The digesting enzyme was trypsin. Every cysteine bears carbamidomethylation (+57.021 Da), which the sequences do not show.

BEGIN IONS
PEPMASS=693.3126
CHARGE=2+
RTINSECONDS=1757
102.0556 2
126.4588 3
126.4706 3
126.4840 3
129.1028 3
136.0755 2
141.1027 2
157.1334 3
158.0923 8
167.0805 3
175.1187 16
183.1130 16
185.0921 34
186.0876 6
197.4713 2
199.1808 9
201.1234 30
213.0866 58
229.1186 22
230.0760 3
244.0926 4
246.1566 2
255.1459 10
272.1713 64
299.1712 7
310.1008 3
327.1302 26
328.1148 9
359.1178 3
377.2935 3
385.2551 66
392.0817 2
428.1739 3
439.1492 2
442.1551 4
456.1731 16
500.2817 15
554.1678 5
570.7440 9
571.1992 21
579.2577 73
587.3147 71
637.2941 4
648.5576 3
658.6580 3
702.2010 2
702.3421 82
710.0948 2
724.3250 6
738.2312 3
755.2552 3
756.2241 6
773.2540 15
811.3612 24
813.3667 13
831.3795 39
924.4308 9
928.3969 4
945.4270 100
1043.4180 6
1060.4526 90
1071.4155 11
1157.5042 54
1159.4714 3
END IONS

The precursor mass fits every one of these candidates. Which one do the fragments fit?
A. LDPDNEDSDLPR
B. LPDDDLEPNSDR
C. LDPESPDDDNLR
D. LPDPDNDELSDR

Final answer: A, LDPDNEDSDLPR. A count of matched b and y ions gives 12 for A, 3 for B, 5 for C and 2 for D.

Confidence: 99%
Peak assignments: 102.0556 is imm(E); 158.0923 is y1-NH3; 175.1187 is y1; 185.0921 is int. DP-CO; 201.1234 is a2; 213.0866 is int. DP; 229.1186 is b2; 230.0760 is int. DN; 244.0926 is int. NE; 255.1459 is y2-NH3; 272.1713 is y2; 327.1302 is int. PDN; 328.1148 is int. DPD; 359.1178 is int. DNE; 385.2551 is y3; 442.1551 is int. DPDN; 456.1731 is int. PDNE; 500.2817 is y4; 570.7440 is y10-NH3²⁺; 571.1992 is int. PDNED; 579.2577 is y10²⁺; 587.3147 is y5; 702.3421 is y6; 813.3667 is y7-H2O; 831.3795 is y7; 928.3969 is y8-NH3; 945.4270 is y8; 1043.4180 is y9-NH3; 1060.4526 is y9; 1157.5042 is y10